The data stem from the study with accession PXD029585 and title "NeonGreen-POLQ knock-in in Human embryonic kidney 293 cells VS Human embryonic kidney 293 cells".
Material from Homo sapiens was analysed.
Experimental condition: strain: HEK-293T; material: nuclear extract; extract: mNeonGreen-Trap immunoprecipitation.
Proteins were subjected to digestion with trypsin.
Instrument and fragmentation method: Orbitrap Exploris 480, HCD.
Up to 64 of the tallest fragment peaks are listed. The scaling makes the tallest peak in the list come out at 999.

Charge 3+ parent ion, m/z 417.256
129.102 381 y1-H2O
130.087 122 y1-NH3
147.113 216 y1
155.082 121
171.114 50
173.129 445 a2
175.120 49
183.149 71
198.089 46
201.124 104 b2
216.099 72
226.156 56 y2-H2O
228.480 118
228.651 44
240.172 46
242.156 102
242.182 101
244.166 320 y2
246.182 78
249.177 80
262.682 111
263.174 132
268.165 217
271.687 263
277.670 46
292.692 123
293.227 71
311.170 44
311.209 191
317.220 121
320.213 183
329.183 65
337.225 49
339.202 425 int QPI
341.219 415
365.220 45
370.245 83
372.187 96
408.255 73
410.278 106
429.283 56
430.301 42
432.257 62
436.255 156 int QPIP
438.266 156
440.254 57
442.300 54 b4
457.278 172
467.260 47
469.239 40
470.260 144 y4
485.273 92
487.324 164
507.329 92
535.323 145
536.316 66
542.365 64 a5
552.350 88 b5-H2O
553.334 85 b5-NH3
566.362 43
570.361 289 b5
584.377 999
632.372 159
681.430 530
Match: SLLKQPIPEPK
Chance of being right: 95%
Chemical formula: C58H100N14O16; Monoisotopic mass: 1248.7442 Da; Backbone bonds with an ion: 6 of 10; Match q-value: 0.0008; Protein match: Midasin (MDN1, Q9NU22); Location: 1021-1031; Organism: Homo sapiens; Measured neutral mass: 1248.746 Da
Another precursor seems to contribute: LKQSLPPGLAVK [z=3] - 246.182: y2, 317.220: y3, 370.245: b3, 430.301: y4, 457.278: b4, 487.324: y5, 584.377: y6, 681.430: y7